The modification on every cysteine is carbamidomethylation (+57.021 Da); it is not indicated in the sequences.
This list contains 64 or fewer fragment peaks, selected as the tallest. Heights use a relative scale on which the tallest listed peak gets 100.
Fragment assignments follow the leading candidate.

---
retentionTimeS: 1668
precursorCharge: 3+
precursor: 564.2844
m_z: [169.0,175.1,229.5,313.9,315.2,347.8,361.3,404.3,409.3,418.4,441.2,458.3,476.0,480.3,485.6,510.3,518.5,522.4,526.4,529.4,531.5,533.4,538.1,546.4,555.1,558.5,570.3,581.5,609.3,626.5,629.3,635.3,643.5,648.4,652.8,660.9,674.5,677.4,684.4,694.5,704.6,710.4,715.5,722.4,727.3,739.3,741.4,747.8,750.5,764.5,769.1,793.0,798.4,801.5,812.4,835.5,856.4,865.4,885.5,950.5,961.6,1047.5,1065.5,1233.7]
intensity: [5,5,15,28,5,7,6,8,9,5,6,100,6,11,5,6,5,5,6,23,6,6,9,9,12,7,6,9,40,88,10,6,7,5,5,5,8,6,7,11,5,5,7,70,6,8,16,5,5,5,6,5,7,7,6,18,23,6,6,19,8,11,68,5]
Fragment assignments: y1 at 175.1, y3 at 361.3, y4 at 458.3, y5 at 529.4, y6 at 626.5, y6++ at 313.9, y7 at 741.4, y8 at 856.4, y9++ at 485.6, y13++ at 710.4, b5 at 480.3, b6 at 609.3, b7 at 722.4, b8 at 835.5, b8++ at 418.4, b9 at 950.5, b9++ at 476.0, b10 at 1065.5, b12 at 1233.7, y15-H2O++ at 801.5, b10-H2O at 1047.5, a7 at 694.5, b4 or b8-H2O++ at 409.3
Suggested sequence: AEAHAEILDDPAPSVR, 0.99
Intensity explained: 68%
Bonds covered: 11 of 15
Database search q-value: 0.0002
Precursor neutral mass: 1689.831 Da

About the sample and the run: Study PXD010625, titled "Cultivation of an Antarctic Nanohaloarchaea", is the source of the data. Conditions of this sample: run type: fraction series; organism: Candidatus Nanohaloarchaeum antarcticus with Halorubrum lacusprofundi (enrichment co-culture); material: cells (whole cell protein extract); extract: SDS-PAGE gel slice, in-gel trypsin digest; fraction: gel slice 95-175 kDa. Digestion protease: trypsin. Instrument: Orbitrap Fusion Lumos. Fragment tolerance: 0.5 m/z.